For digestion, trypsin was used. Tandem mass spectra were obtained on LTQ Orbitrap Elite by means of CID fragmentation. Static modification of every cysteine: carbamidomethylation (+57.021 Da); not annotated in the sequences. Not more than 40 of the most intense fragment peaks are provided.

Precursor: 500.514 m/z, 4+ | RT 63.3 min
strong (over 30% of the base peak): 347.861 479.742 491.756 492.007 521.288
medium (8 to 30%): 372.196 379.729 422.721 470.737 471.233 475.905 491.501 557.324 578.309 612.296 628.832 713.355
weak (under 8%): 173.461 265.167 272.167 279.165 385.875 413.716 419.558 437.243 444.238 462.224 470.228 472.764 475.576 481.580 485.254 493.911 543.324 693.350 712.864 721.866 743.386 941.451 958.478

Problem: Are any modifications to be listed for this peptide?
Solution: No, none to report.

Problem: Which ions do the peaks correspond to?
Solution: 521.288 = y10++ | 479.742 = b9++ | 347.861 = y10+++ | 471.233 = b9-NH3++ | 470.737 = b9-H2O++ | 379.729 = y7++ | 578.309 = y11++ | 628.832 = y12++ | 422.721 = b8++ | 713.355 = y14-NH3++ | 557.324 = b5 | 372.196 = b7++ | 612.296 = b12-H2O++ | 419.558 = y12+++ | 385.875 = y11+++ | 721.866 = y14++ | 743.386 = b7 | 437.243 = y8++ | 543.324 = y5 | 941.451 = b9-NH3 | 444.238 = b4 | 958.478 = b9 | 279.165 = b5++ | 413.716 = b8-H2O++ | 472.764 = y9++ | 272.167 = y5++ | 481.580 = y14+++ | 712.864 = y14-H2O++ | 693.350 = y13++

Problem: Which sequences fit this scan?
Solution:
1. GRVMLGETNPADSKPGTIR - 99%

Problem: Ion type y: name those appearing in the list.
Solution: y5, y7, y8, y9, y10, y11, y12, y13 and y14.

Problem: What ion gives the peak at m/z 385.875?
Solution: It is y11+++ at m/z 385.875: the last 11 residues (NPADSKPGTIR), charge 3+.

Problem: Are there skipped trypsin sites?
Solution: Cleavage was missed after R2, for a total of 1.